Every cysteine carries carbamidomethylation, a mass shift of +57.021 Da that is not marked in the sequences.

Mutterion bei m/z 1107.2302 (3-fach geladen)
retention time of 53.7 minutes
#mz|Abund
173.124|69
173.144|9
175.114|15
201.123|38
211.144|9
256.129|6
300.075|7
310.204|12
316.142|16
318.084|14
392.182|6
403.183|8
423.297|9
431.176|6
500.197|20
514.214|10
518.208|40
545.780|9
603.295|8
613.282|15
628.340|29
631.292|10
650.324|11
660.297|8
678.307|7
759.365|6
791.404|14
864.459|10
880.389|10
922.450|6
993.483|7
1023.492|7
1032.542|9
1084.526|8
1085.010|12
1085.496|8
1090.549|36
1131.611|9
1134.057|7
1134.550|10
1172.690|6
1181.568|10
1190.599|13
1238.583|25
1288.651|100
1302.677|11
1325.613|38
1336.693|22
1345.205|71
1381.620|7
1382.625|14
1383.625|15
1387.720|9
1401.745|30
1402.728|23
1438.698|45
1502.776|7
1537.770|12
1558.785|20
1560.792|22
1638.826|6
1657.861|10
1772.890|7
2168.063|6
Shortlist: {"TVDSDIPLVLVSGNHDVGNVPTPETIAEFQR": 0.99}
Mods: none
Formula: C145H231N39O50
Calculated mass: 3318.6732 Da
Precursor error: -1.3 ppm
Matched intensity: 51%
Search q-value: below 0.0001
Organism: Bos taurus
Order taken from the database: T1-V2, P7-V9, S12-H15, G18-N19, P21-T22, P23-E24, T25-I26, A27-R31
Ion assignments:
650.324 y5
864.459 y7
1090.549 y9
545.780 y9^2+
1288.651 y11
1387.720 y12
1558.785 y14
1657.861 y15
1772.890 y16
2168.063 y20
1084.526 y20^2+
1134.057 y21^2+
1190.599 y22^2+
1345.205 y25^2+
1401.745 y26^2+
1502.776 y28^2+
201.123 b2
403.183 b4
518.208 b5
631.292 b6
1336.693 y25-17^2+
500.197 b5-18
613.282 b6-18
603.295 a6
211.144 int(IP)
423.297 int(IPLV)
431.176 int(DSDI)
1134.550 y21^2+ M+1
Looks chimeric with: DLYANTVLSGGTTMYPGIADR [z=2] - b3 392.182, y6 628.340, b6 678.307, y7 791.404, y8 922.450, y9 1023.492, y11 1181.568, y12 1238.583, y13 1325.613, y14 1438.698, y15 1537.770, y16 1638.826

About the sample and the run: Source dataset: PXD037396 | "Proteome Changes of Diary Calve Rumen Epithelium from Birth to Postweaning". The sample was taken from Bos taurus. enzyme=trypsin. Instrument = Q Exactive HF; fragmentation = HCD.